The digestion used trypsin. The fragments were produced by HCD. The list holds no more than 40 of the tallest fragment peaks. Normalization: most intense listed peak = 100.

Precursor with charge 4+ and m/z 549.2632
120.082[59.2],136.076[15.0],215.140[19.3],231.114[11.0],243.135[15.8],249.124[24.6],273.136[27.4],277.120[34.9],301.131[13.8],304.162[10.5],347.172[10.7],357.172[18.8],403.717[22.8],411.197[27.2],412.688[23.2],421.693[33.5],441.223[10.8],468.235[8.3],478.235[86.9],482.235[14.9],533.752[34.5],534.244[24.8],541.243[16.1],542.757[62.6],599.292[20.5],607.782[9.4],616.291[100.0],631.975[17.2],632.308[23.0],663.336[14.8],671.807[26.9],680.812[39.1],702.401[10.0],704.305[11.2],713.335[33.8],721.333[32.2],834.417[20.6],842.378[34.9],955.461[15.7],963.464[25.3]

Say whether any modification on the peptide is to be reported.
None to report.

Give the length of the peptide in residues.
Residue count: 17.

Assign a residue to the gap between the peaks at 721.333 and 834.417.
Gap 113.084: leucine or isoleucine (L/I), residue mass 113.084.

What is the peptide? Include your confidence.
* NWKEYLEFEIENGTHER (0.99)

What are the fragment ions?
y10²⁺ at 616.291 | y8²⁺ at 478.235 | y9²⁺ at 542.757 | Imm-F at 120.082 | y11²⁺ at 680.812 | y7 at 842.378 | int EF at 277.120 | y9-H2O²⁺ at 533.752 | y6 at 713.335 | y7²⁺ at 421.693 | b5 at 721.333 | a2 at 273.136 | y10³⁺ at 411.197 | y11-H2O²⁺ at 671.807 | b7 at 963.464 | y9-NH3²⁺ at 534.244 | int EF-CO at 249.124 | y7-H2O²⁺ at 412.688 | y15³⁺ M+1 at 632.308 | b6 at 834.417 | y5 at 599.292 | int LE-CO at 215.140 | y6²⁺ at 357.172 | y15³⁺ at 631.975 | b4-NH3 at 541.243 | int LE at 243.135 | y8 at 955.461 | Imm-Y at 136.076 | b7²⁺ at 482.235 | b2 at 301.131 | b5-NH3 at 704.305 | y3 at 441.223 | y2 at 304.162 | y10-NH3²⁺ at 607.782

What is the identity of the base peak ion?
It is y10²⁺ at m/z 616.291: the last 10 residues (FEIENGTHER), charge 2+.

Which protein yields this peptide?
Pre-mRNA-processing factor 39 (PRPF39, Q86UA1), residues 355 to 371.